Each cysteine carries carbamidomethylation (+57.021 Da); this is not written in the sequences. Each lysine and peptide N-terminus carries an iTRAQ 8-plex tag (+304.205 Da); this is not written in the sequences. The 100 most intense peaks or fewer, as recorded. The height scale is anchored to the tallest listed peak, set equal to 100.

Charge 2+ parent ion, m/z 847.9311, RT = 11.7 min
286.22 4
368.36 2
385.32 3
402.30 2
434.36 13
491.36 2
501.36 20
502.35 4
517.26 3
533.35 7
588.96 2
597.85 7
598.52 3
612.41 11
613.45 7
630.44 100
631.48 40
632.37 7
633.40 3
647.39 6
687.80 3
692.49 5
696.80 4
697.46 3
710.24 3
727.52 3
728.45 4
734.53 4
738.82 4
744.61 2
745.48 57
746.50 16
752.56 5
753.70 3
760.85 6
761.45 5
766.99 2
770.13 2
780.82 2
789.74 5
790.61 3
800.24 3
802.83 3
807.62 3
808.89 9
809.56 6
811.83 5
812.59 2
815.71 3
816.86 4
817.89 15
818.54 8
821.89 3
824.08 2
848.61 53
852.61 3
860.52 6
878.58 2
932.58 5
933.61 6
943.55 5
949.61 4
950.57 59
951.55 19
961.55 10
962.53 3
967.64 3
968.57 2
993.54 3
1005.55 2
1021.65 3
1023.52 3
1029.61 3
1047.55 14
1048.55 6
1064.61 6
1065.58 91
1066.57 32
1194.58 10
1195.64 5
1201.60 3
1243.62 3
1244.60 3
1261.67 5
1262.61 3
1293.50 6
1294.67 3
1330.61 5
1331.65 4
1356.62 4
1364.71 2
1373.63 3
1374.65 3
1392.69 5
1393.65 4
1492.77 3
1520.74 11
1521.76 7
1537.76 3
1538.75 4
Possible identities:
- EGSRTDDEVVQR - 99%
Molecular formula: C61[13C]7H115N22[15N]O27
Calculated monoisotopic mass: 1693.8538 Da
Matched intensity: 67%
Bond coverage: 10 of 11
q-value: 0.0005
Assigned peaks: 630.44 -> y5 | 1065.58 -> b7 | 950.57 -> b6 | 745.48 -> y6 | 631.48 -> y5 13C | 1066.57 -> b7 13C | 501.36 -> y4 | 951.55 -> b6 13C | 746.50 -> y6 13C | 1047.55 -> b7-H2O | 434.36 -> b1 | 1520.74 -> b11 | 612.41 -> y5-H2O | 1194.58 -> b8 | 961.55 -> y8 | 818.54 -> b5-NH3 | 1521.76 -> b11 13C | 860.52 -> y7 | 933.61 -> b6-NH3 | 1392.69 -> b10 | 1261.67 -> y11 | 932.58 -> b6-H2O | 943.55 -> y8-H2O | 1195.64 -> b8 13C | 728.45 -> y6-NH3 | 502.35 -> y4 13C | 734.53 -> b4 | 1393.65 -> b10 13C | 286.22 -> y2-NH3 | 1262.61 -> y11 13C | 962.53 -> y8 13C | 727.52 -> y6-H2O | 385.32 -> y3-NH3 | 807.62 -> a5 | 1243.62 -> y11-H2O | 491.36 -> b2 | 402.30 -> y3

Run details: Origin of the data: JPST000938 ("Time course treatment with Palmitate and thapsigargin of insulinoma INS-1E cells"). The sample under study is from Rattus rattus. The sample: material: INS-1E insulinoma cells; strain: INS-1E. The digest was prepared with trypsin. Data were collected with CID fragmentation on LTQ Orbitrap Velos. Low-resolution MS/MS; allow 0.5 m/z on fragment masses.